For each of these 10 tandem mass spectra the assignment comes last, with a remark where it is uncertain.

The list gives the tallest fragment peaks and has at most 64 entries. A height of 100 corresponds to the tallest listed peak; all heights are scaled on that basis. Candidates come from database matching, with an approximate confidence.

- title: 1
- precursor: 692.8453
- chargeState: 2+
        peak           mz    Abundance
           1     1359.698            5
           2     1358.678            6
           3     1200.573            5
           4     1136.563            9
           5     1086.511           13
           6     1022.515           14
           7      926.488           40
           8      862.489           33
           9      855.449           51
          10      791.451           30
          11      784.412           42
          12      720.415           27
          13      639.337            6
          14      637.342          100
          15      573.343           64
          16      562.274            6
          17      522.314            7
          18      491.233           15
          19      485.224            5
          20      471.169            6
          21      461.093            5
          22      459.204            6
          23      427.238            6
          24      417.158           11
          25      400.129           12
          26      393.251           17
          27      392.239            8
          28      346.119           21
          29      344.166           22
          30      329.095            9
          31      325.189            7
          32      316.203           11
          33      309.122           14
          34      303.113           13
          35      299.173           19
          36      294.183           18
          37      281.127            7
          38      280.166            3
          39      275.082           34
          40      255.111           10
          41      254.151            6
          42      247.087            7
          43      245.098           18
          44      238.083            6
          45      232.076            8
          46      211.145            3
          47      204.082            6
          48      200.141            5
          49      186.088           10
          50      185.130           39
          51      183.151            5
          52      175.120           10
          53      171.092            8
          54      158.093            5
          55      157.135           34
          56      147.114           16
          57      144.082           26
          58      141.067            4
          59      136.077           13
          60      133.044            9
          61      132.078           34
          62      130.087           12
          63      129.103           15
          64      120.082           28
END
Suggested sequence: LANC[+57.0215]AAFPM[+15.9949]VFK 0.99
Modified residues: carbamidomethylation on C4 and oxidation on M9; Theoretical neutral mass: 1383.6679 Da; Backbone bonds with an ion: 9 of 11
Ion assignments: 147.114 y1 +K, 294.183 y2 +F, 393.251 y3 +V, 637.342 y5 +PM[+15.9949], 784.412 y6 +F, 855.449 y7 +A, 926.488 y8 +A, 1086.511 y9 +C[+57.0215], 1200.573 y10 +N, 185.130 b2 +LA, 299.173 b3 +N, 459.204 b4 +C[+57.0215], 129.103 y1-H2O, 130.087 y1-NH3, 573.343 y5-CH4SO, 720.415 y6-CH4SO, 791.451 y7-CH4SO, 862.489 y8-CH4SO, 1022.515 y9-CH4SO, 1136.563 y10-CH4SO, 157.135 a2, 158.093 internal-AN-CO, 186.088 internal-AN, 204.082 internal-C[+57.0215]A-CO, 232.076 internal-C[+57.0215]A, 245.098 internal-PM[+15.9949], 247.087 internal-NC[+57.0215]-CO, 275.082 internal-NC[+57.0215], 303.113 internal-C[+57.0215]AA, 344.166 internal-PM[+15.9949]V, 346.119 internal-ANC[+57.0215], 417.158 internal-ANC[+57.0215]A, 491.233 internal-FPM[+15.9949]V, 120.082 imm. F, 133.044 imm. C(cam)

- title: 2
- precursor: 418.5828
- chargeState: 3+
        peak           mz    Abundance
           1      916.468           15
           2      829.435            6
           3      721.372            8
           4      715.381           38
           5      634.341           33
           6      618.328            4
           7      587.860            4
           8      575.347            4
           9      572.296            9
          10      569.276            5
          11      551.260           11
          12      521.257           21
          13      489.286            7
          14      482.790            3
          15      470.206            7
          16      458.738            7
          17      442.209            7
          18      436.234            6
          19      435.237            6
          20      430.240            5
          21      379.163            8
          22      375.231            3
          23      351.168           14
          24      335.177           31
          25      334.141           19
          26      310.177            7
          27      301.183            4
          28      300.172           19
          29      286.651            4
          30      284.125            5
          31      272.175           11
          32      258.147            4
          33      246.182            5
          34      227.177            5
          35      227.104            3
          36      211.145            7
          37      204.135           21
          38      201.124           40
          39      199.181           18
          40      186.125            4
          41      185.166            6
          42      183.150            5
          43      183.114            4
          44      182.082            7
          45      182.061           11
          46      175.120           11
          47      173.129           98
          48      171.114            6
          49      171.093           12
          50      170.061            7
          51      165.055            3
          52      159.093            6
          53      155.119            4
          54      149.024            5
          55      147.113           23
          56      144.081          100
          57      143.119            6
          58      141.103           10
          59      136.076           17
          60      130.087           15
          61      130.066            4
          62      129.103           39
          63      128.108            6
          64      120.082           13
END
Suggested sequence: APLIPGMEAVKK 0.60
Ion assignments: 147.113 y1 +K, 430.240 y8^2, 129.103 y1-H2O, 130.087 y1-NH3, 141.103 a2

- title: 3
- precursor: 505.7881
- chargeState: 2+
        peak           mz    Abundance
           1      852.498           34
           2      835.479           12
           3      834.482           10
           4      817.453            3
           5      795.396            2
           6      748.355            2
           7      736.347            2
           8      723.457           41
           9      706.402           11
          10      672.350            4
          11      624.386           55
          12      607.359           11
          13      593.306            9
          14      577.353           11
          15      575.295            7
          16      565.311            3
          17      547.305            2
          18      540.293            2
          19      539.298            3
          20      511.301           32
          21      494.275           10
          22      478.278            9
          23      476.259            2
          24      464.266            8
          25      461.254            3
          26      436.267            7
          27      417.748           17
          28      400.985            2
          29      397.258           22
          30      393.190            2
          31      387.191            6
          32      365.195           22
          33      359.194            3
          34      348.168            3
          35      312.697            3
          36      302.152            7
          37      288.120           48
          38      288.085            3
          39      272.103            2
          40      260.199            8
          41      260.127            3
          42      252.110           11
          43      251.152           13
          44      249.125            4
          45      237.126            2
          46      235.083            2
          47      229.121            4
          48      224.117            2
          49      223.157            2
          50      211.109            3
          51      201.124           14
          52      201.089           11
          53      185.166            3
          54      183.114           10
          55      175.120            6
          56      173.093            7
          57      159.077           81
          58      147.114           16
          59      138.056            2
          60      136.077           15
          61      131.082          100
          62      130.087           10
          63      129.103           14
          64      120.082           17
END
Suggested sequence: SAEVINHLK 0.99
Modified residues: none; Theoretical neutral mass: 1009.5556 Da; Backbone bonds with an ion: 7 of 8
Ion assignments: 147.114 y1 +K, 260.199 y2 +L, 397.258 y3 +H, 511.301 y4 +N, 624.386 y5 +I, 312.697 y5^2, 723.457 y6 +V, 852.498 y7 +E, 159.077 b2 +SA, 288.120 b3 +E, 387.191 b4 +V, 129.103 y1-H2O, 130.087 y1-NH3, 494.275 y4-NH3, 607.359 y5-NH3, 834.482 y7-H2O, 835.479 y7-NH3, 417.748 y7-H2O^2, 131.082 a2, 260.127 a3, 359.194 a4, 173.093 internal-AE-CO, 201.089 internal-AE, 201.124 internal-EV-CO, 211.109 internal-EV-H2O, 223.157 internal-HL-CO, 224.117 internal-NH-CO, 229.121 internal-EV, 251.152 internal-HL, 252.110 internal-NH, 365.195 internal-INH, 464.266 internal-VINH, 478.278 internal-INHL

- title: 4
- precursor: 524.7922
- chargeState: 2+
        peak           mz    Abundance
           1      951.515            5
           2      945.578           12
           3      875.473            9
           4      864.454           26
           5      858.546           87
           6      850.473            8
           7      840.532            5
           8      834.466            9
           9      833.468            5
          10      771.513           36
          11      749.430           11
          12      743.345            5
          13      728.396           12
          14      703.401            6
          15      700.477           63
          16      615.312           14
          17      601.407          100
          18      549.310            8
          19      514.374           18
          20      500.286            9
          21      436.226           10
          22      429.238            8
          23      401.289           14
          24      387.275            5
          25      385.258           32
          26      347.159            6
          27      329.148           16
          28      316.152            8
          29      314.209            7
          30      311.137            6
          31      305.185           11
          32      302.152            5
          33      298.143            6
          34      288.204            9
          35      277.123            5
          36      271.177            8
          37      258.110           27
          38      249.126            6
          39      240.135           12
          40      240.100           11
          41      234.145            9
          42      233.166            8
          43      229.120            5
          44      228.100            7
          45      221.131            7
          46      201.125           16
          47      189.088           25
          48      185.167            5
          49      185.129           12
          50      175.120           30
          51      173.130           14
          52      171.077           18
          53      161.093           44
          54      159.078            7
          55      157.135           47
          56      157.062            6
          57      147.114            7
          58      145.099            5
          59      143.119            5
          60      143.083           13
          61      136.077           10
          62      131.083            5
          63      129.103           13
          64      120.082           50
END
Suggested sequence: ALDSLLMASK 0.90
Modified residues: none; Theoretical neutral mass: 1047.5634 Da; Backbone bonds with an ion: 7 of 9
Ion assignments: 147.114 y1 +K, 234.145 y2 +S, 305.185 y3 +A, 436.226 y4 +M, 549.310 y5 +L, 749.430 y7 +SL, 864.454 y8 +D, 185.129 b2 +AL, 129.103 y1-H2O, 157.135 a2

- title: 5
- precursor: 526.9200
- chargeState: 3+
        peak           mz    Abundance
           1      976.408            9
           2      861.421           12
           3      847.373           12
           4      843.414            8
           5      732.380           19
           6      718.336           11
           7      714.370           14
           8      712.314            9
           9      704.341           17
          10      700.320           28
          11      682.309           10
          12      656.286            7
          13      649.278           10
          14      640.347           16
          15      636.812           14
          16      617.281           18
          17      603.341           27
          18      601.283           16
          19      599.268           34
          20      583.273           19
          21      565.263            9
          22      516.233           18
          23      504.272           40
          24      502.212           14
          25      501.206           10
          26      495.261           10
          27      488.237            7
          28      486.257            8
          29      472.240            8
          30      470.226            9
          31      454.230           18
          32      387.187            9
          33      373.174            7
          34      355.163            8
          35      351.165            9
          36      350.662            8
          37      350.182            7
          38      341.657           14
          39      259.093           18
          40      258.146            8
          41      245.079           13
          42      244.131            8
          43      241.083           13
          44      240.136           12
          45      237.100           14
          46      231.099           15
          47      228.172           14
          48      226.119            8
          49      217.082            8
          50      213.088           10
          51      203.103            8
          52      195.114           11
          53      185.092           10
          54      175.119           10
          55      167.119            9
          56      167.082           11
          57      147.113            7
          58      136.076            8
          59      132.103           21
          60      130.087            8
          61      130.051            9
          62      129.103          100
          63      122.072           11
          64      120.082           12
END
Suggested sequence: KEEETTEEVKDEL 0.99
Modified residues: none; Theoretical neutral mass: 1577.7308 Da; Backbone bonds with an ion: 9 of 12
Ion assignments: 132.103 y1 +L, 504.272 y4 +KDE, 603.341 y5 +V, 732.380 y6 +E, 861.421 y7 +E, 258.146 b2 +KE, 387.187 b3 +E, 516.233 b4 +E, 617.281 b5 +T, 718.336 b6 +T, 847.373 b7 +E, 976.408 b8 +E, 486.257 y4-H2O, 714.370 y6-H2O, 843.414 y7-H2O, 240.136 b2-H2O, 185.092 b3-H2O^2, 599.268 b5-H2O, 700.320 b6-H2O, 350.662 b6-H2O^2, 488.237 a4, 355.163 internal-KDE-H2O, 373.174 internal-KDE, 472.240 internal-EVKD

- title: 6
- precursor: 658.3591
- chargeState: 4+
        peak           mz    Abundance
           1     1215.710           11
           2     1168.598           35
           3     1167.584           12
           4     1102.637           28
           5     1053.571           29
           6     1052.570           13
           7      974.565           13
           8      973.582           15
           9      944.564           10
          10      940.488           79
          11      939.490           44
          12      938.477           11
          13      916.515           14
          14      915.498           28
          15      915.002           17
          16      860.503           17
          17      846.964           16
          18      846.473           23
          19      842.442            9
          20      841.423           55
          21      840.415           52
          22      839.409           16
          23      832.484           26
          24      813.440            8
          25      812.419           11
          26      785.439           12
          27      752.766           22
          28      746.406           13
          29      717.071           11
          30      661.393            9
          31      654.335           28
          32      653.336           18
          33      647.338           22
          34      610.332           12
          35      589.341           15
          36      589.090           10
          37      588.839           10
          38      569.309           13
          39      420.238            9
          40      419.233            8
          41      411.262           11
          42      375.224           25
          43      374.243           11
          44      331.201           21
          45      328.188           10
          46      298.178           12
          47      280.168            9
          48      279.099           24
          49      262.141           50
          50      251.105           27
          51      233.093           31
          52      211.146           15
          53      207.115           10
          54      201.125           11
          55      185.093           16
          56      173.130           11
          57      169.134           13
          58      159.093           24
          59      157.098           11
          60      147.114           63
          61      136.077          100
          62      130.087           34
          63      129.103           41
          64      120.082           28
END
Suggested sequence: YDPSLLLHGQQYIEIYRPLPSK 0.90
Modified residues: none; Theoretical neutral mass: 2629.3904 Da; Backbone bonds with an ion: 9 of 21
Ion assignments: 147.114 y1 +K, 331.201 y3 +PS, 860.503 y7, 973.582 y8 +I, 1102.637 y9 +E, 1215.710 y10 +I, 846.473 y14^2, 915.002 y15^2 +H, 610.332 y15^3, 588.839 y20^4, 279.099 b2 +YD, 939.490 b8, 129.103 y1-H2O, 130.087 y1-NH3, 157.098 y3-H2O^2, 251.105 a2, 280.168 internal-PSL-H2O, 298.178 internal-PSL, 411.262 internal-PSLL, 136.077 imm. Y, 589.090 y20^4 iso1, 589.341 y20^4 iso2, 915.498 y15^2 iso1

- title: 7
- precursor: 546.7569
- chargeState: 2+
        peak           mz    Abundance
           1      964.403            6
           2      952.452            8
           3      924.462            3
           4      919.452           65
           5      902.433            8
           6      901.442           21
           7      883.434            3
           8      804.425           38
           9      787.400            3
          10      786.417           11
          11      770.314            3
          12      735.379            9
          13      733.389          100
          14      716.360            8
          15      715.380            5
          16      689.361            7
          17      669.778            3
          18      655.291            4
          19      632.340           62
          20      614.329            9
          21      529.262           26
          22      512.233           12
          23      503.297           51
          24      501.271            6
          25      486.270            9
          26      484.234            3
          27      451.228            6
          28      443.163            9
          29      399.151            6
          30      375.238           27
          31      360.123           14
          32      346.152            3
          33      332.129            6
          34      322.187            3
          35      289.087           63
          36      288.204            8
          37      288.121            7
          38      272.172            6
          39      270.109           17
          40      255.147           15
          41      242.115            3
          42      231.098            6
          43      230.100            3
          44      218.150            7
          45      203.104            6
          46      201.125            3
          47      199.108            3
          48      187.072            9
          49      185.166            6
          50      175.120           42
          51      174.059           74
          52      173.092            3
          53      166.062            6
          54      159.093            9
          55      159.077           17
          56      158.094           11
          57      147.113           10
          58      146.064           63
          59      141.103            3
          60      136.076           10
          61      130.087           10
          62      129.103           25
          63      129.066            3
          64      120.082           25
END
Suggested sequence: [+42.0106]-MDATEQSLR 0.99
Modified residues: acetylation on the N-terminus; Theoretical neutral mass: 1091.4917 Da; Backbone bonds with an ion: 8 of 8
Ion assignments: 175.120 y1 +R, 288.204 y2 +L, 375.238 y3 +S, 503.297 y4 +Q, 632.340 y5 +E, 733.389 y6 +T, 804.425 y7 +A, 919.452 y8 +D, 174.059 b1 +[+42.0106]-M, 289.087 b2 +D, 360.123 b3 +A, 158.094 y1-NH3, 486.270 y4-NH3, 614.329 y5-H2O, 715.380 y6-H2O, 716.360 y6-NH3, 786.417 y7-H2O, 787.400 y7-NH3, 901.442 y8-H2O, 902.433 y8-NH3, 451.228 y8-H2O^2, 443.163 b4-H2O, 146.064 a1, 332.129 a3, 159.077 internal-DA-CO, 173.092 internal-AT, 187.072 internal-DA, 201.125 internal-SL, 203.104 internal-TE-CO, 231.098 internal-TE, 270.109 internal-DAT-H2O, 288.121 internal-DAT

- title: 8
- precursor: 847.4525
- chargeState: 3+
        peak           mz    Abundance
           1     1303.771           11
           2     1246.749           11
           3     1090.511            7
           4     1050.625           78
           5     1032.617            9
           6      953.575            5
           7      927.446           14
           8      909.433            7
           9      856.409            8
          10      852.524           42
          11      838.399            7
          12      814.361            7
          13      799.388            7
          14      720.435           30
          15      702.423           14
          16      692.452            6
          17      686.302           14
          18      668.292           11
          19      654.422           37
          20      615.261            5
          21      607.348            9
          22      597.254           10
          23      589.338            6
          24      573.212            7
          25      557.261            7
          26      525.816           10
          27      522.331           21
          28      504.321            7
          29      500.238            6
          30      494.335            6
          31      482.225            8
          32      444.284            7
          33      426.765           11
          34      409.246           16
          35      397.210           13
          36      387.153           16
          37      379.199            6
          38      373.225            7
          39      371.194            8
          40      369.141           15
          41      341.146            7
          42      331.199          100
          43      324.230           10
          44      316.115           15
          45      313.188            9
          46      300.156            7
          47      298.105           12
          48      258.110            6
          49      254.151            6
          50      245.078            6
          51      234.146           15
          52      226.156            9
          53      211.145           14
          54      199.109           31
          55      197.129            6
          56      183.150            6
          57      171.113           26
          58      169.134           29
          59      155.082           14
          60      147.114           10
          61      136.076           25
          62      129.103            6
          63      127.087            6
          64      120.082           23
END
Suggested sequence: EDAAIDALGAYFGPVPTPTPLIPSK 0.99
Modified residues: none; Theoretical neutral mass: 2539.3210 Da; Backbone bonds with an ion: 20 of 24
Ion assignments: 147.114 y1 +K, 234.146 y2 +S, 331.199 y3 +P, 444.284 y4 +I, 654.422 y6 +PL, 852.524 y8 +PT, 426.765 y8^2, 953.575 y9 +T, 1050.625 y10 +P, 525.816 y10^2, 1246.749 y12 +PV, 1303.771 y13 +G, 245.078 b2 +ED, 316.115 b3 +A, 387.153 b4 +A, 500.238 b5 +I, 615.261 b6 +D, 686.302 b7 +A, 799.388 b8 +L, 856.409 b9 +G, 927.446 b10 +A, 1090.511 b11 +Y, 129.103 y1-H2O, 313.188 y3-H2O, 1032.617 y10-H2O, 298.105 b3-H2O, 369.141 b4-H2O, 482.225 b5-H2O, 597.254 b6-H2O, 668.292 b7-H2O, 838.399 b9-H2O, 909.433 b10-H2O, 127.087 internal-GP-CO, 155.082 internal-GP, 169.134 internal-PV-CO, 171.113 internal-LG, 183.150 internal-PL-CO, 197.129 internal-PV, 199.109 internal-PT, 211.145 internal-PL, 254.151 internal-GPV, 258.110 internal-DAA, 300.156 internal-AID, 324.230 internal-PLI, 371.194 internal-DAAI, 397.210 internal-PTPT, 409.246 internal-PTPL, 522.331 internal-PTPLI, 607.348 internal-PTPTPL, 120.082 imm. F, 136.076 imm. Y

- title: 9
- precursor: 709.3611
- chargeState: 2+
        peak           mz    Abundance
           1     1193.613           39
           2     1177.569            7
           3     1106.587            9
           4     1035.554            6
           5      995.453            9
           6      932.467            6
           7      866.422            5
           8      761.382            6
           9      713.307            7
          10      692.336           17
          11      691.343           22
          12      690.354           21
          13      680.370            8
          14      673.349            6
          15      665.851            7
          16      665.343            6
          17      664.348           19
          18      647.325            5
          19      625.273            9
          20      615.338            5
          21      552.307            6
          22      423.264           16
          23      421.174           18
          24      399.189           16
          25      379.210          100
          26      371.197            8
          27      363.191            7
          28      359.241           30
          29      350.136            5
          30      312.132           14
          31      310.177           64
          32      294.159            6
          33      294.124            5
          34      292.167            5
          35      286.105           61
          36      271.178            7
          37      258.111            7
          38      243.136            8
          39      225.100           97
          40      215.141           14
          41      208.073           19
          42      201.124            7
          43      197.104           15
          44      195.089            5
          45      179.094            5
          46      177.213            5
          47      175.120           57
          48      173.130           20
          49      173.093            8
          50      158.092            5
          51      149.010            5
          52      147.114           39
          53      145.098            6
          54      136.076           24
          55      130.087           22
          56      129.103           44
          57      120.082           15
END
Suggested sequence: SHSANQLQEIYK 0.99
Modified residues: none; Theoretical neutral mass: 1416.6997 Da; Backbone bonds with an ion: 10 of 11
Ion assignments: 147.114 y1 +K, 310.177 y2 +Y, 423.264 y3 +I, 552.307 y4 +E, 680.370 y5 +Q, 1035.554 y8 +NQL, 1106.587 y9 +A, 1193.613 y10 +S, 665.851 y11^2 +H, 225.100 b2 +SH, 312.132 b3 +S, 625.273 b6 +ANQ, 866.422 b8 +LQ, 995.453 b9 +E, 129.103 y1-H2O, 130.087 y1-NH3, 292.167 y2-H2O, 294.124 b3-H2O, 197.104 a2, 371.197 internal-LQE, 136.076 imm. Y

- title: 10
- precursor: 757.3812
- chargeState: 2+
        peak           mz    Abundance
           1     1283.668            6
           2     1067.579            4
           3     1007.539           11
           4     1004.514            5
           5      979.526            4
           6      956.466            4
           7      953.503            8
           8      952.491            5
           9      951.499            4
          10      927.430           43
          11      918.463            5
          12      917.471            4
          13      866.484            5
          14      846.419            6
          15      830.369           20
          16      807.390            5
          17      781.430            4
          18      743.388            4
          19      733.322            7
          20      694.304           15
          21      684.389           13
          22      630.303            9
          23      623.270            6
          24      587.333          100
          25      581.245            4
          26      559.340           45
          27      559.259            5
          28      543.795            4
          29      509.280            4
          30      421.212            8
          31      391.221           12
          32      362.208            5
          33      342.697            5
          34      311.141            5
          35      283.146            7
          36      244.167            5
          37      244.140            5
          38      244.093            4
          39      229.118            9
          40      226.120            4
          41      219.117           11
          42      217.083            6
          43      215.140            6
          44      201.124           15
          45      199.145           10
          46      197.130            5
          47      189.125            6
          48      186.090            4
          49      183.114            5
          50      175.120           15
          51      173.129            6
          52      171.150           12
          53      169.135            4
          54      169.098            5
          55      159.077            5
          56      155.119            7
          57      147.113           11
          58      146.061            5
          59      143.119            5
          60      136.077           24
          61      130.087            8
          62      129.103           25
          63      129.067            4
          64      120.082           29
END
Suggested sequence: SRFPVPPPEC[+57.0215]SAGI 0.90
Modified residues: carbamidomethylation on C10; Theoretical neutral mass: 1512.7395 Da; Backbone bonds with an ion: 6 of 13
Ion assignments: 189.125 y2 +GI, 733.322 y7, 830.369 y8 +P, 927.430 y9 +P, 244.140 b2 +SR, 587.333 b5 +FPV, 684.389 b6 +P, 781.430 b7 +P, 391.221 b7^2, 1007.539 b9 +PE, 559.340 a5, 421.212 internal-PPPE, 581.245 internal-PPPEC[+57.0215], 120.082 imm. F

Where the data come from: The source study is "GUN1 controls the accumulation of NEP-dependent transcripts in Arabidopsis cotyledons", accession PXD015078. The sample was prepared from Arabidopsis thaliana. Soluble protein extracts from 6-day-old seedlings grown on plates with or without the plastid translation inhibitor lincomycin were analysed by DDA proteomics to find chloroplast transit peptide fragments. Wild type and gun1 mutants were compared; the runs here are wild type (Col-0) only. The proteins were cleaved with trypsin. The mass spectrometer used for acquisition was Q Exactive.